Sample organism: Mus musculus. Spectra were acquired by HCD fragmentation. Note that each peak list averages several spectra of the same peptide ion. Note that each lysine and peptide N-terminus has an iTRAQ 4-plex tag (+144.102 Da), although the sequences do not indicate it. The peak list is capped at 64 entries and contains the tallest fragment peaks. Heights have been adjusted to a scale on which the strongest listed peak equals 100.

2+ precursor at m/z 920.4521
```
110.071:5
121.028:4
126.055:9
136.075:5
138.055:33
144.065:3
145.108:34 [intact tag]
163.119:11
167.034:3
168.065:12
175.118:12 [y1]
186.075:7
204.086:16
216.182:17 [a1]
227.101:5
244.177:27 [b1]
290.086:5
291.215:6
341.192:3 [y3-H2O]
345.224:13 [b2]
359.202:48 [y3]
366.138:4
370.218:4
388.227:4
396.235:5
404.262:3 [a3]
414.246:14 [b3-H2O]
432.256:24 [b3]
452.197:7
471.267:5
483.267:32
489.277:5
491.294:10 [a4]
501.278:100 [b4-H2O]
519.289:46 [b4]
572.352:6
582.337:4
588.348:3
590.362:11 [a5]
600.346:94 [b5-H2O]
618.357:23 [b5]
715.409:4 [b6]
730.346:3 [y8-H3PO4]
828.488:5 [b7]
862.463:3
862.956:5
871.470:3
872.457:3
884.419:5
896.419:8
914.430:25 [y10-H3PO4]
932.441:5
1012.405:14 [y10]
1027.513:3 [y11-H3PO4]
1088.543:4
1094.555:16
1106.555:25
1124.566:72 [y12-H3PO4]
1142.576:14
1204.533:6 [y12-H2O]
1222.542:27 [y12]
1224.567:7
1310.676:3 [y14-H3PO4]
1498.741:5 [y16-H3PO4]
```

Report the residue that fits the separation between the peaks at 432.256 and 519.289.
A difference of 87.033 is observed; it matches serine (S), residue mass 87.032.

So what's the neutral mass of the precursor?
1838.890 Da, calculated as (m/z − 1.00728) × 2.

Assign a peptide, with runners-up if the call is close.
VTSSVPLPSGGTSS(ph)PSR
Confidence: high, 90%
Lower-ranked matches: VTSSVPLPSGGTS(ph)SPSR, very low, 5%